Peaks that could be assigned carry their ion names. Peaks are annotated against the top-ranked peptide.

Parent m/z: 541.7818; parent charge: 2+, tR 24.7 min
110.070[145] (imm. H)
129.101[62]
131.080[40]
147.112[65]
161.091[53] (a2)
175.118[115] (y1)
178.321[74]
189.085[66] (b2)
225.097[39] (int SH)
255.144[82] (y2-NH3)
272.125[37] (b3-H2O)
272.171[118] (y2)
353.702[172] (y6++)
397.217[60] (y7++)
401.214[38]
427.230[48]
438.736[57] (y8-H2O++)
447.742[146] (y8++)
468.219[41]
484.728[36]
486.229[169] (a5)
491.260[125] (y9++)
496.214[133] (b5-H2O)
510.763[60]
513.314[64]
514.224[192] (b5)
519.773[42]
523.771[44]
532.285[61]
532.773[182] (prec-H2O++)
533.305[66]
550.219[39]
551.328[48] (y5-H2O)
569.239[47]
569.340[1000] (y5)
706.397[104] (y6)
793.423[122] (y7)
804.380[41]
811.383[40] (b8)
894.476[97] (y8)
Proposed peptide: TSTSHPTVPR
Confidence in the match: very strong
Mods: none
Formula: C45H75N15O16
Theoretical neutral mass: 1081.5516 Da
Matched intensity: 79%
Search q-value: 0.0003
Precursor neutral mass: 1081.549 Da
Specificity: one end was not made by the enzyme
Order taken from the database: P6-V8

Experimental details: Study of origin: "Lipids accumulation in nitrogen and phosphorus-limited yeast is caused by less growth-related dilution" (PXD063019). Organisms in this study: Yarrowia lipolytica and Rhodotorula toruloides. Sample details: strain: IFO0880; material: cells; method: label-free data-dependent acquisition, Orbitrap Fusion Lumos. The protein sample was treated with trypsin for digestion. Fragmentation type: HCD.